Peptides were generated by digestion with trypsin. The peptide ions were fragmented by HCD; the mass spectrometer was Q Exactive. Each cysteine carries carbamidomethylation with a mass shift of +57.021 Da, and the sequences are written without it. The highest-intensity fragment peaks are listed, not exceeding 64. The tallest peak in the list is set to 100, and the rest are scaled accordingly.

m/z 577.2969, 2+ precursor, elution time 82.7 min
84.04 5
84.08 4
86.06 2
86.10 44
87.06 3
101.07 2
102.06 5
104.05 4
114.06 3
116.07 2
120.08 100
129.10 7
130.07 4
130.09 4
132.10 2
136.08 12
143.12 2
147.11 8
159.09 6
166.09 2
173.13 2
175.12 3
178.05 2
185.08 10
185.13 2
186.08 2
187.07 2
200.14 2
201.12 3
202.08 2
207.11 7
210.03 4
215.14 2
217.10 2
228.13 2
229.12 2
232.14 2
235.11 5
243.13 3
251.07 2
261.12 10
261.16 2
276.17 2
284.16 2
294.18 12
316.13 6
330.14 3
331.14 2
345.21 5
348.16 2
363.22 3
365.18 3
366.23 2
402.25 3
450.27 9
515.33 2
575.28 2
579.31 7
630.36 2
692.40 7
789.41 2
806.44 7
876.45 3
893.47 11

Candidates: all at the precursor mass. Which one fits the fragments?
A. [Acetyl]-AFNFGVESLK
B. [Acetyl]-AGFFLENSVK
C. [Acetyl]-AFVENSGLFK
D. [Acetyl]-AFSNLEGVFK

Answer: D
The number of matched b and y ions is 4 for A, 2 for B, 5 for C and 11 for D.

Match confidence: firm, 99%
What each peak is: 84.04 Imm-E-H2O, 84.08 Imm-K-NH3, 86.06 a1+, 86.10 Imm-L/I, 87.06 Imm-N, 102.06 Imm-E, 114.06 b1+, 120.08 Imm-F, 129.10 y1-H2O+, 130.09 y1-NH3+, 147.11 y1+, 187.07 internal EG, 200.14 internal NL-CO, 202.08 internal SN, 207.11 internal FS-CO, 215.14 internal LE-CO, 217.10 internal FS-H2O, 228.13 internal NL, 235.11 internal FS, 243.13 internal LE, 261.12 b2+, 276.17 y2-H2O+, 294.18 y2+, 330.14 b3-H2O+, 348.16 b3+, 450.27 y4+, 575.28 b5+, 579.31 y5+, 692.40 y6+, 789.41 y7-NH3+, 806.44 y7+, 876.45 y8-NH3+, 893.47 y8+